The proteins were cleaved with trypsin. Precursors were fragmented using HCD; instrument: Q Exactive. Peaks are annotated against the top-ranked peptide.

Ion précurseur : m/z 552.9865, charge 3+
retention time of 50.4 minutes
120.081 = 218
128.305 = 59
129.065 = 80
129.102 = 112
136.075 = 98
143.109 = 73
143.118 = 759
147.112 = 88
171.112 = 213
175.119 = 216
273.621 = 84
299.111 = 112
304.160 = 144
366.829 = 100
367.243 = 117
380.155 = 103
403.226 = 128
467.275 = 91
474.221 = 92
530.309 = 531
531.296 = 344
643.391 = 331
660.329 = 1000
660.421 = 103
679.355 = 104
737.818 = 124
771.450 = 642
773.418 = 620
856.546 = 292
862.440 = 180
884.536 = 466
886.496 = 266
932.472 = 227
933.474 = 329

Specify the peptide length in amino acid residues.
Length: 13 residues.

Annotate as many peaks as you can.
[(175.12, "y1 +R"), (304.16, "y2 +E"), (403.23, "y3 +V"), (531.30, "y4 +Q"), (660.33, "y5 +E"), (773.42, "y6 +I"), (886.50, "y7 +L"), (367.24, "b3 +RPI"), (530.31, "b4 +Y"), (643.39, "b5 +L"), (771.45, "b6 +Q"), (884.54, "b7 +L"), (136.08, "Y immonium")]

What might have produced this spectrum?
- RPIYLQLIEQVER - 99%

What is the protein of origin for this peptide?
Transcriptional regulator, GntR family (HMP0721_0134, E6MDQ2, Pseudoramibacter alactolyticus), residues 9 to 21.

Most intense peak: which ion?
The annotation at m/z 660.329 is y5, which stands for the last 5 residues (EQVER), charge 1+.

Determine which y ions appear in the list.
y1, y2, y3, y4, y5, y6 and y7.

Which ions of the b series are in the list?
b3, b4, b5, b6 and b7.